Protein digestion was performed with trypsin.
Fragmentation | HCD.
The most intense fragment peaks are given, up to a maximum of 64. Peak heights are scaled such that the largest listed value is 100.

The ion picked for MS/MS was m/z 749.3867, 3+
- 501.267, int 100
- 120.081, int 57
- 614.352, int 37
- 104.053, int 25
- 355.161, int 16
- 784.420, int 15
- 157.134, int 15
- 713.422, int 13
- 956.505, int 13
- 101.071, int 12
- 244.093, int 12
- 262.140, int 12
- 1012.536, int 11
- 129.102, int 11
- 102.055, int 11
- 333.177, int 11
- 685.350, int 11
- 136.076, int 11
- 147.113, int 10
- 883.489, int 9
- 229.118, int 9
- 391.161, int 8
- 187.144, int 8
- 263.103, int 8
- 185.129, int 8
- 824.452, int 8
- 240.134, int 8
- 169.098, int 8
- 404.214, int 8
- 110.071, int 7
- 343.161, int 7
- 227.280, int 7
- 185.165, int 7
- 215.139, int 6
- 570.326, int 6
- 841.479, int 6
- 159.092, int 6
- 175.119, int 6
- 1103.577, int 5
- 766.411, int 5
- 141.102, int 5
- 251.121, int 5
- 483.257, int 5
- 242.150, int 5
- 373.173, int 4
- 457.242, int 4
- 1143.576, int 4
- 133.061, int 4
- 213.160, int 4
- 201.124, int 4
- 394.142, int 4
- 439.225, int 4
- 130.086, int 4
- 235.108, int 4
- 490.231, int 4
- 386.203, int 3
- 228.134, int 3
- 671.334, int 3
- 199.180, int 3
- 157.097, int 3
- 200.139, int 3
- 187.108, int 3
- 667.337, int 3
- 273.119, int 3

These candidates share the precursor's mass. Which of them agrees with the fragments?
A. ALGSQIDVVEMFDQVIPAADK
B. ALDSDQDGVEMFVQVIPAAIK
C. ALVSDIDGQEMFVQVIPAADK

A

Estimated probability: 99%
Fragment annotation:
101.071  Imm-Q
102.055  Imm-E
104.053  Imm-M
120.081  Imm-F
129.102  y1-H2O
130.086  y1-NH3
141.102  internal PA-CO
147.113  y1
157.134  a2
169.098  internal PA
185.129  b2
185.165  internal VI-CO
200.139  internal QV-CO
201.124  internal ID-CO
213.160  internal VI
228.134  internal QV
229.118  internal ID
235.108  internal FD-CO
240.134  internal PAA
242.150  b3
244.093  internal DQ
262.140  y2
263.103  internal FD
273.119  internal GSQ
333.177  y3
343.161  internal DQV
355.161  internal PAAD
386.203  y4-H2O
391.161  internal FDQ
394.142  internal MFD
404.214  y4
457.242  b5
483.257  y5-H2O
490.231  internal FDQV
501.267  y5
570.326  b6
614.352  y6
667.337  b7-H2O
685.350  b7
713.422  y7
766.411  b8-H2O
784.420  b8
824.452  y8-NH3
841.479  y8
883.489  b9
956.505  y9
1012.536  b10
1103.577  y10
1143.576  b11